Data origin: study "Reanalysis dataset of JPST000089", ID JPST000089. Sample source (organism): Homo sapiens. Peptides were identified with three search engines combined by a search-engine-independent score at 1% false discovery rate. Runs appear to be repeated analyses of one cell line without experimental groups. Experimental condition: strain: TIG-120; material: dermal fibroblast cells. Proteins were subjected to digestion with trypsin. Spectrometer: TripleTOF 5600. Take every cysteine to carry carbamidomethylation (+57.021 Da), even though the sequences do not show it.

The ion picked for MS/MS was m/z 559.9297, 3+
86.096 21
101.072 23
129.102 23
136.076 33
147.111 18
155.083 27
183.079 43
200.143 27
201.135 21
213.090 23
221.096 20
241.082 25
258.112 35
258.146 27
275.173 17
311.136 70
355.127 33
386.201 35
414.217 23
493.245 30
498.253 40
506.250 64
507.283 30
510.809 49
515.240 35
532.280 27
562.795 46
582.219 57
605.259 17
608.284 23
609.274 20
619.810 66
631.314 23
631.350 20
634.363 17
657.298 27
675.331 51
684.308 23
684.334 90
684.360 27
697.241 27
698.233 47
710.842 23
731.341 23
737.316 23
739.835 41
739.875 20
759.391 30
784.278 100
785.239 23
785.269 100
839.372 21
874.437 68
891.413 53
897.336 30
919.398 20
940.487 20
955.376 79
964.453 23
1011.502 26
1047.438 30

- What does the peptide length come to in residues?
  The peptide is 14 residues long.

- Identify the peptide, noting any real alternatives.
  [Gln->pyro-Glu]-QAQENLHDQVQEQK
Assignment confidence: firm

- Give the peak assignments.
  y11^2 (684.334), b3 (311.136), y7 (874.437), y10^2 (619.810), y8^2 (506.250), y11-18^2 (675.331), y9^2 (562.795), b2 (183.079), y12-17^2 (739.835), y4-17 (515.240), internal QE (258.112), y3-18 (386.201), y6 (759.391), b9 (1047.438), y4 (532.280), a2 (155.083), y2-17 (258.146), y8 (1011.502), imm Q (101.072), y1-18 (129.102), imm L/I (86.096), y5 (631.350), b8 (919.398), y1 (147.111), y2 (275.173)

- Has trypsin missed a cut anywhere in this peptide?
  No site was missed.

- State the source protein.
  Early endosome antigen 1 (EEA1, Q15075), residues 593 to 606.

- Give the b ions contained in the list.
  b2, b3, b8 and b9.

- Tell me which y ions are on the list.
  y1, y2, y4, y5, y6, y7, y8, y9, y10 and y11.